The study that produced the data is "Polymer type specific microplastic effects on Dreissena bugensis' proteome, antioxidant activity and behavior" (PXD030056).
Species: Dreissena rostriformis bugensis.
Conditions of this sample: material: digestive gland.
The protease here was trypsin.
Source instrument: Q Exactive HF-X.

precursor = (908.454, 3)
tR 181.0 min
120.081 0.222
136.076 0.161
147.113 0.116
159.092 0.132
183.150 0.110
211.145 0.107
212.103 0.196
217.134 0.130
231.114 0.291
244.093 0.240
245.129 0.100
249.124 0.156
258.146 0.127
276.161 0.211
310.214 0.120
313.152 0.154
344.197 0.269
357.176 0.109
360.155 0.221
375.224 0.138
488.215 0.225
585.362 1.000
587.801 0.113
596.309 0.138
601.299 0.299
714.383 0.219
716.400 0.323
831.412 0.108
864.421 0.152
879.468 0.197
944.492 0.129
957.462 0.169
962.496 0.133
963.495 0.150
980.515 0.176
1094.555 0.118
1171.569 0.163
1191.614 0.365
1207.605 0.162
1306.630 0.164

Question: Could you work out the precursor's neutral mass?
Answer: Subtract 1.00728 from the m/z and multiply the result by 3: 2722.340 Da.

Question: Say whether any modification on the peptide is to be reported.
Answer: The answer is no.

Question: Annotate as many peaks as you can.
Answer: 147.113 -> y1, 375.224 -> y3, 585.362 -> y5, 716.400 -> y6, 879.468 -> y7, 980.515 -> y8, 1094.555 -> y9, 1191.614 -> y10, 596.309 -> y10++, 1306.630 -> y11, 249.124 -> b2, 962.496 -> b8, 258.146 -> y2-H2O, 963.495 -> y8-NH3, 587.801 -> y10-NH3++, 231.114 -> b2-H2O, 344.197 -> b3-H2O, 831.412 -> b7-H2O, 944.492 -> b8-H2O, 183.150 -> int(IP-CO), 211.145 -> int(IP), 212.103 -> int(PN), 217.134 -> int(PF-CO), 244.093 -> int(DQ), 245.129 -> int(PF), 310.214 -> int(PLV), 313.152 -> int(PNT), 357.176 -> int(DQL), 360.155 -> int(PFD), 488.215 -> int(PFDQ), 601.299 -> int(PFDQL), 714.383 -> int(PFDQLL), 120.081 -> imm F, 136.076 -> imm Y

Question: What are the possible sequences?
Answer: FTIPFDQLLNEVDPNTYMPLVEK
Reliability: 99%

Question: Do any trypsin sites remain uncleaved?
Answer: The peptide contains none.

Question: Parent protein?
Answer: Uncharacterized protein (DPMN_059411, A0A9D4C3Z9, Dreissena polymorpha), residues 90 to 112.